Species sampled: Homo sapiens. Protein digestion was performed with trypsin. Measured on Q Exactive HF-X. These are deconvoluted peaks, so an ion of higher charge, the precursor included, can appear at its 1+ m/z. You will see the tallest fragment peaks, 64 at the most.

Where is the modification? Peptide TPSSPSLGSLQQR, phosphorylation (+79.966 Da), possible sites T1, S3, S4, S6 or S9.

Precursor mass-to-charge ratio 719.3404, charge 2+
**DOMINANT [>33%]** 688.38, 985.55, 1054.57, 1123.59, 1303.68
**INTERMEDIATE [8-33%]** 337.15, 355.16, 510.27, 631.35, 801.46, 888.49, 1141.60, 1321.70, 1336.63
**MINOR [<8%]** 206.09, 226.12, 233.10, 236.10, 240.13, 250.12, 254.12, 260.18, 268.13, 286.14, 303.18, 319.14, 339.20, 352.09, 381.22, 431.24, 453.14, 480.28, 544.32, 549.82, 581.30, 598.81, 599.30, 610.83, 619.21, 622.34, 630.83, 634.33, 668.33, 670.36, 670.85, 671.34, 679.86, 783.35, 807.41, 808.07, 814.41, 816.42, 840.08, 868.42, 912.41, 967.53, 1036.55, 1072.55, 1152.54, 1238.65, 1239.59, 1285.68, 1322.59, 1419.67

The observation of b3 at 286.14 and y10 at 1152.54 is consistent with S4 and inconsistent with S3. S4, not S6, is consistent with b4 at 453.14, y8 at 888.49 and y9 at 985.55. Fits S4, not T1: b3 at 286.14, y10 at 1152.54 and y12 at 1336.63. site: S4 | peptide: TPSS[Phospho]PSLGSLQQR.

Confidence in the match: 99%
Fragment assignments:
- 268.13: b3-18
- 286.14: b3
- 303.18: y2
- 352.09: int. PSS[Phospho]
- 355.16: b4-98
- 431.24: y3
- 453.14: b4
- 544.32: y4
- 619.21: b6-18
- 631.35: y5
- 670.36: precursor-98^2+
- 688.38: y6
- 801.46: y7
- 888.49: y8
- 967.53: y9-18
- 985.55: y9
- 1054.57: y10-98
- 1141.60: y11-98
- 1152.54: y10
- 1238.65: y12-98
- 1336.63: y12